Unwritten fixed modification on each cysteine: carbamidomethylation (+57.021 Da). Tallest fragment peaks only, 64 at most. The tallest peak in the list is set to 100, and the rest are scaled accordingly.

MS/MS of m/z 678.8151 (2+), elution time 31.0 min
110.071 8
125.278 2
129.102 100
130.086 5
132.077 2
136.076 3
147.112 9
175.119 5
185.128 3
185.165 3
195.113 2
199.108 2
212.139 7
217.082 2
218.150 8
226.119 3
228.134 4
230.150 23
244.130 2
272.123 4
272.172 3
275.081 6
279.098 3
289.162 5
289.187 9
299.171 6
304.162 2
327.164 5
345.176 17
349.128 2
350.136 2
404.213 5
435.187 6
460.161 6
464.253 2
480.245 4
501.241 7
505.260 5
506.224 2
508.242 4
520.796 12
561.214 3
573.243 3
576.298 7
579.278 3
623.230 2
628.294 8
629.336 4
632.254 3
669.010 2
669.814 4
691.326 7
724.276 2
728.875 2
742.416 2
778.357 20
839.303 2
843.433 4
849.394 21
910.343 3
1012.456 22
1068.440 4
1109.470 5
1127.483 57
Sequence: TKDYASDATDAAK
Chance of being right: 0.99
Mods: none
Chemical formula: C56H89N15O24
Mass error: -3.6 ppm
Share of listed intensity explained: 74%
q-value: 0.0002
Fragment assignments: y1-H2O (129.102), y1-NH3 (130.086), imm(Y) (136.076), y1 (147.112), b2-H2O (212.139), internal TD (217.082), y2 (218.150), b2 (230.150), internal KD (244.130), internal DY (279.098), y3 (289.187), b3-H2O (327.164), b3 (345.176), internal DYA (350.136), y4 (404.213), a4 (480.245), y5 (505.260), b4 (508.242), y6 (576.298), b5 (579.278), y12++ (628.294), precursor-H2O++ (669.814), y7 (691.326), y8 (778.357), y9 (849.394), y10 (1012.456), b10 (1068.440), y11-H2O (1109.470), y11 (1127.483)

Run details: Recorded for this sample: organism: Glycine max; material: soybean protein isolate; extract: alkaline extraction, acid precipitation, soluble at pH 7.2, ultrafiltration 3 kDa. The peptides result from digestion with trypsin. The mass spectrometer used was Orbitrap Exploris 480, with HCD as the fragmentation method.